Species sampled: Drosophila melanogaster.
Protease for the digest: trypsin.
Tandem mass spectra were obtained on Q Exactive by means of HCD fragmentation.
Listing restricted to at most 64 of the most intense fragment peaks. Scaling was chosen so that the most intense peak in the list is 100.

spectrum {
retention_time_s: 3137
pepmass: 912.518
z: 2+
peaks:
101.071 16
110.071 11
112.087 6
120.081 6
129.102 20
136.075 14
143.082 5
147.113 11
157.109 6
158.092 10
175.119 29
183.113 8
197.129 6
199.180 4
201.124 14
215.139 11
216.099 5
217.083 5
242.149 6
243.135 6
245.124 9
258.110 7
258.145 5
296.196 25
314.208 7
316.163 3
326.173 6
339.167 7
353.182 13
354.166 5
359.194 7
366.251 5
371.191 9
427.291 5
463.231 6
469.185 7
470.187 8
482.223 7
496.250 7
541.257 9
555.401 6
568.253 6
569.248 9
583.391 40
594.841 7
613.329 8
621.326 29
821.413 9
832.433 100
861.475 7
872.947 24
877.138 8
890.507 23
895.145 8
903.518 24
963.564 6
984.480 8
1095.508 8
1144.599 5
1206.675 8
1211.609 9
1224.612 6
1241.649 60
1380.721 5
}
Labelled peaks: 1241.649 y13; 583.391 b5; 621.326 y13++; 175.119 y1; 296.196 b3-H2O; 903.518 p-H2O++; 201.124 b2; 158.092 y1-NH3; 245.124 y2-NH3; 183.113 b2-H2O; 1206.675 b12; 258.110 internal-GEA; 861.475 y9; 594.841 b12-H2O++; 314.208 b3; 555.401 a5; 1224.612 y13-NH3; 963.564 b9; 157.109 y1-H2O; 112.087 imm R-NH3; 427.291 b4; 1144.599 y12; 1380.721 y14-NH3; 316.163 y3-NH3
Hits:
1. VTLIRPPGEATAIATASR [0.90]
Theoretical neutral mass: 1823.0265 Da; Share of listed intensity explained: 43%; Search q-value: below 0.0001; Precursor neutral mass: 1823.021 Da; Order not fixed by the main ion series: V1-T2, P7-E9, A10-A12, I13-S17